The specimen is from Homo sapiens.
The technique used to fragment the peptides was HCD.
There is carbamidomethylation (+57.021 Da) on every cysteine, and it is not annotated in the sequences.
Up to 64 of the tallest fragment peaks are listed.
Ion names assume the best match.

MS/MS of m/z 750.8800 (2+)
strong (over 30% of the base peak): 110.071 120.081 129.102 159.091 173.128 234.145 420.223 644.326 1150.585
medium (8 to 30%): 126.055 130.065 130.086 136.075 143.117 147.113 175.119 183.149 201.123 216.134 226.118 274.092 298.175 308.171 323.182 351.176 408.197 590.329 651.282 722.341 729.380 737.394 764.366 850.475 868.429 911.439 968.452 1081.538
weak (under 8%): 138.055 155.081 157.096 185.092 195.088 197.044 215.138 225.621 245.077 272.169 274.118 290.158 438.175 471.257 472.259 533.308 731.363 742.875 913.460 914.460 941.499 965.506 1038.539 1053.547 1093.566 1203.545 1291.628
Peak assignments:
  147.113 y1 +K
  234.145 y2 +S
  420.223 y3 +W
  533.308 y4 +I
  590.329 y5 +G
  737.394 y6 +F
  850.475 y7 +L
  965.506 y8 +D
  1093.566 y9 +Q
  1150.585 y10 +G
  644.326 y11^2 +H
  351.176 b3 +[+43.0058]-GLH
  408.197 b4 +G
  651.282 b6 +QD
  764.366 b7 +L
  911.439 b8 +F
  968.452 b9 +G
  1081.538 b10 +I
  129.102 y1-H2O
  130.086 y1-NH3
  216.134 y2-H2O
  323.182 a3
  1053.547 a10
  195.088 int HG
  274.118 int WS
  308.171 int LHG
  110.071 imm(H)
  120.081 imm(F)
  159.091 imm(W)
ID: [+43.0058]-GLHGQDLFGIWSK
Confidence in the match: 0.90
Modified residues: carbamylation on the N-terminus; Molecular formula: C69H101N19O19; Calculated mass: 1499.7521 Da; Explained intensity: 70%; Cleavages seen: 11 of 12; From protein: Prostatic acid phosphatase (ACP3, P15309); Neutral mass: 1499.745 Da; Residues whose order the peaks leave open: G1-L2